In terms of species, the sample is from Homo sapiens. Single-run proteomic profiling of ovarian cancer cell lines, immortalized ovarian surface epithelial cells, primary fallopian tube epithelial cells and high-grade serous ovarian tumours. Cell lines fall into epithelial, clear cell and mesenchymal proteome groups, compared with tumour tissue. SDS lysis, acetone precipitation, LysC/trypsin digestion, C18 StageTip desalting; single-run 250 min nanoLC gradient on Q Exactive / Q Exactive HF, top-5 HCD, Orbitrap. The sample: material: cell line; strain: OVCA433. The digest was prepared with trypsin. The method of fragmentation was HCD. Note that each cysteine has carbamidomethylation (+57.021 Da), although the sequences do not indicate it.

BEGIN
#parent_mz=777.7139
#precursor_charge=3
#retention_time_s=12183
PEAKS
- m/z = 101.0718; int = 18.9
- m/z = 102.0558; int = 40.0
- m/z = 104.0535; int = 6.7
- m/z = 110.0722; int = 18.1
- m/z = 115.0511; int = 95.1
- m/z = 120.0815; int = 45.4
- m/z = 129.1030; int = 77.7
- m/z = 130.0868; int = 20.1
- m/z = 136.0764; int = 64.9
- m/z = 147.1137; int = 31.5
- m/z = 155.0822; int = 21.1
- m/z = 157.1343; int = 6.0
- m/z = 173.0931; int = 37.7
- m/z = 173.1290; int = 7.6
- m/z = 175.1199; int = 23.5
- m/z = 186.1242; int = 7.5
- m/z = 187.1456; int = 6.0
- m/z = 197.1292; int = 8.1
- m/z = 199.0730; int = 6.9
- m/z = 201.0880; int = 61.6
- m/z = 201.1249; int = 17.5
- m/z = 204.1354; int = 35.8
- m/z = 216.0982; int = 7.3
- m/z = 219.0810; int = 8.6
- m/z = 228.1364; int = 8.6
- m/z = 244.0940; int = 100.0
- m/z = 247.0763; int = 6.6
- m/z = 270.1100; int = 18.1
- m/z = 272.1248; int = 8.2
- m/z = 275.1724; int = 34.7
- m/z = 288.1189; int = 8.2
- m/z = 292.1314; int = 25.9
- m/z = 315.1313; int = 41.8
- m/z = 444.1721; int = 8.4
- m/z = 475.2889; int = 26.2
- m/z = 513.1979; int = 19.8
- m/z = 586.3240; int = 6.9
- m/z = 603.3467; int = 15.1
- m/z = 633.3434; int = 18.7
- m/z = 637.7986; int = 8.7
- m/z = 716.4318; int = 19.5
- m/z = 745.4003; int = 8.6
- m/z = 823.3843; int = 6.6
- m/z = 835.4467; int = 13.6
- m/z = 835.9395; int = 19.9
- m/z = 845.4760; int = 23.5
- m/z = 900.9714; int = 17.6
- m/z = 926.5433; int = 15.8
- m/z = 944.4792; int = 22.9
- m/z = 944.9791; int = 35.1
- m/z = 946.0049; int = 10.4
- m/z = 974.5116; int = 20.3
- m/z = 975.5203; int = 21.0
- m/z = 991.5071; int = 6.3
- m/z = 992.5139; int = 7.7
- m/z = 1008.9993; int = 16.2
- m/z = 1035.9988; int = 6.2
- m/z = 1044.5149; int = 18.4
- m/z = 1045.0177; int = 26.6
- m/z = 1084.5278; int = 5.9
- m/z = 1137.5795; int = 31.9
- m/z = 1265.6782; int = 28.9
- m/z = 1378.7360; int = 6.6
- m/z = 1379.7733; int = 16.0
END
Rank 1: [Carbamyl]-AEAESMYQIKYEELQSLAGK
Reliability: 99%
Modified residues: carbamylation on the N-terminus | Formula: C101H159N25O36S | Calculated mass: 2330.1100 Da | Precursor mass error: +4.2 ppm | Backbone bonds with an ion: 16 of 19 | Order not shown by the fragments: Y7-I9, S16-L17
Fragment ions: 147.1137 y1 | 204.1354 y2 | 275.1724 y3 | 475.2889 y5 | 603.3467 y6 | 716.4318 y7 | 845.4760 y8 | 974.5116 y9 | 1137.5795 y10 | 1265.6782 y11 | 633.3434 y11++ | 835.4467 y14++ | 900.9714 y15++ | 944.4792 y16++ | 1008.9993 y17++ | 1044.5149 y18++ | 115.0511 b1 | 244.0940 b2 | 315.1313 b3 | 444.1721 b4 | 129.1030 y1-H2O | 130.0868 y1-NH3 | 186.1242 y2-H2O | 586.3240 y6-NH3 | 745.4003 y13-NH3++ | 1035.9988 y18-NH3++ | 513.1979 b5-H2O | 216.0982 a2 | 173.0931 int. EA-CO | 173.1290 int. SL-CO | 201.0880 int. EA | 201.1249 int. SL | 219.0810 int. SM | 270.1100 int. AES-H2O | 288.1189 int. AES | 292.1314 int. YQ | 101.0718 imm(Q) | 102.0558 imm(E) | 104.0535 imm(M) | 136.0764 imm(Y) | 944.9791 y16++ iso1 | 975.5203 y9 iso1 | 1045.0177 y18++ iso1